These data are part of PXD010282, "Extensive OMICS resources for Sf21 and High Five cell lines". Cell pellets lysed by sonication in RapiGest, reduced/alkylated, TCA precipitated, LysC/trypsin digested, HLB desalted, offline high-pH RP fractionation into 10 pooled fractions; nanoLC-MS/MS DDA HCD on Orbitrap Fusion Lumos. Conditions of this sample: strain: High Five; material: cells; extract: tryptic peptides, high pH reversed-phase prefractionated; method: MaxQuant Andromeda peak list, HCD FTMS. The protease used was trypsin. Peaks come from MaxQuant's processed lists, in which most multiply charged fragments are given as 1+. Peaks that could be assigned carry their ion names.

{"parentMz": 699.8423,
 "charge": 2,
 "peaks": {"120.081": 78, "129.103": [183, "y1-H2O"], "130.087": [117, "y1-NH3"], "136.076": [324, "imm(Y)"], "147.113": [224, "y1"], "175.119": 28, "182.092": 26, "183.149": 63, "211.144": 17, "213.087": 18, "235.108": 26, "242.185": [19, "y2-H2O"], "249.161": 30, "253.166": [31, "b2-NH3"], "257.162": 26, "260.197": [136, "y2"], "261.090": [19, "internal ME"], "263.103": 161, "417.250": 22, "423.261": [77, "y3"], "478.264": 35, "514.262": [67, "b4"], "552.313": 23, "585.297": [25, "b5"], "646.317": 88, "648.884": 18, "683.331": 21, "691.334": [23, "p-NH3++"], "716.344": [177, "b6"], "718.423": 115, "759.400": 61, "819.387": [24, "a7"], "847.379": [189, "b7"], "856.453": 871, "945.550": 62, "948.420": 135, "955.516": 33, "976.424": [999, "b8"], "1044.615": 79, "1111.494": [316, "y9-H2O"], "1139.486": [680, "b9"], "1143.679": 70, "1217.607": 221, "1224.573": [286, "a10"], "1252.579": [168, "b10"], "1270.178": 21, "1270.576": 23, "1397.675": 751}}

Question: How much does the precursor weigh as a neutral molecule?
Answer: That works out to 1397.670 Da: (m/z − 1.00728) × 2.

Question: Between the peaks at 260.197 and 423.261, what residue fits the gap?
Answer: That is a gap of 163.064, so it matches tyrosine (Y) (residue mass 163.063).

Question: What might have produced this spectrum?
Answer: LREDAMMEYLK (secure)

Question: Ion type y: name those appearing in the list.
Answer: y1, y2 and y3.

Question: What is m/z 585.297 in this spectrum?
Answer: Ion b5 is the peak at m/z 585.297: the first 5 residues (LREDA), charge 1+.

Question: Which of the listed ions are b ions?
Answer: b4, b5, b6, b7, b8, b9 and b10.

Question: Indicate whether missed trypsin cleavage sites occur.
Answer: The enzyme failed to cut after R2, giving a count of 1.